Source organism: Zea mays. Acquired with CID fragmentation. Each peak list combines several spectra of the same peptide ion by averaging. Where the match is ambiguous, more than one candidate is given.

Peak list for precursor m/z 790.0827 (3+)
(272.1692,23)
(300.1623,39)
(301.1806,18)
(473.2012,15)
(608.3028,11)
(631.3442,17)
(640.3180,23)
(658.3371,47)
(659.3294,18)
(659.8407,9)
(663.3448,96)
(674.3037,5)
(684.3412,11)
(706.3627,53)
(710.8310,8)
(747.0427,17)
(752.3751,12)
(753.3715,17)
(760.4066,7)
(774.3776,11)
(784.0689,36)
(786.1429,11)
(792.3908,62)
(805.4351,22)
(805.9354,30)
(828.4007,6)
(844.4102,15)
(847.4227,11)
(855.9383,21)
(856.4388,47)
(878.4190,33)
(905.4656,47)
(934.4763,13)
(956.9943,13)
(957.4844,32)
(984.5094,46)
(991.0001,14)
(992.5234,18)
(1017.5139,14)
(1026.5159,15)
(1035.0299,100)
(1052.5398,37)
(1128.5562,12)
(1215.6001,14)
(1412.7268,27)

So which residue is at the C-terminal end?
K, lysine.

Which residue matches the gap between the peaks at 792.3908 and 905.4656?
Spacing 113.0748 -> leucine or isoleucine (L/I), residue mass 113.0841.

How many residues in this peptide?
Its length is 21 residues.

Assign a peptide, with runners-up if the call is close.
- IWTGTVEGLPVYFIEPQHPGK | 0.99

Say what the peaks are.
a2 272.1692 | b2 300.1623 | y3 301.1806 | y10^2 608.3028 | b6-H2O 640.3180 | b6 658.3371 | b6 13C 659.3294 | y6 663.3448 | y12^2 706.3627 | y20^3 752.3751 | y7-H2O 774.3776 | p-H2O^3 784.0689 | y7 792.3908 | b8 844.4102 | y15-NH3^2 847.4227 | y15^2 855.9383 | y8 905.4656 | b9 957.4844 | y18^2 984.5094 | y19-NH3^2 1026.5159 | y19^2 1035.0299 | y9 1052.5398 | y10 1215.6001